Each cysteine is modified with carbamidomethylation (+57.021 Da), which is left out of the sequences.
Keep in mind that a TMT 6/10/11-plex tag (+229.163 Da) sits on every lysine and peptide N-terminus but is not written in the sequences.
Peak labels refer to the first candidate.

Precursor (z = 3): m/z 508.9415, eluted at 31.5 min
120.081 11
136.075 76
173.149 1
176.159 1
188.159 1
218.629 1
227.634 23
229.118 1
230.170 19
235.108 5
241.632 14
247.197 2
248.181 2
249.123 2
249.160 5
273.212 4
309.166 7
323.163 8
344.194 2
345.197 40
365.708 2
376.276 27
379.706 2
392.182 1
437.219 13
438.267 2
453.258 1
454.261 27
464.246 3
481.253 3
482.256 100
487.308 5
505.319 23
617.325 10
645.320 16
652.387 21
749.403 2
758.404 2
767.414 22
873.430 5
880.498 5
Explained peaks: y1 = 376.276, y2 = 505.319, y3 = 652.387, y4 = 767.414, y5 = 880.498, b1 = 345.197, b2 = 482.256, b2++ = 241.632, b3 = 645.320, b3++ = 323.163, b4 = 758.404, b4++ = 379.706, b5 = 873.430, b5++ = 437.219, y2-H2O = 487.308, y4-H2O = 749.403, b2-H2O = 464.246, a2 = 454.261, a3 = 617.325, int(LD) = 229.118, int(YLD) = 392.182, Imm-F = 120.081, Imm-Y = 136.075, intact tag = 230.170
Matches: {"DHYLDFEK": "99%"}
Modified residues: only the fixed ones | Elemental formula: C65[13C]8H107N13[15N]2O20 | Calculated monoisotopic mass: 1523.8026 Da | Precursor mass error: +0.1 ppm | Share of listed intensity explained: 88% | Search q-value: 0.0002 | From protein: Pleckstrin and Sec7 domain containing 3 (Psd3, A0A8I5Y8H6) | Organism: Rattus norvegicus

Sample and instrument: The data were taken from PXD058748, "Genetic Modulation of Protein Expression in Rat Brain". Organism(s): Rattus norvegicus. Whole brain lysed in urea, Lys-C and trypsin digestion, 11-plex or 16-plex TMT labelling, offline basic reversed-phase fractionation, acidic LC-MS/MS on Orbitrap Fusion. Sample details: material: whole brain. Enzymatic digestion was performed using trypsin. Spectra from Orbitrap Fusion, fragmentation method HCD.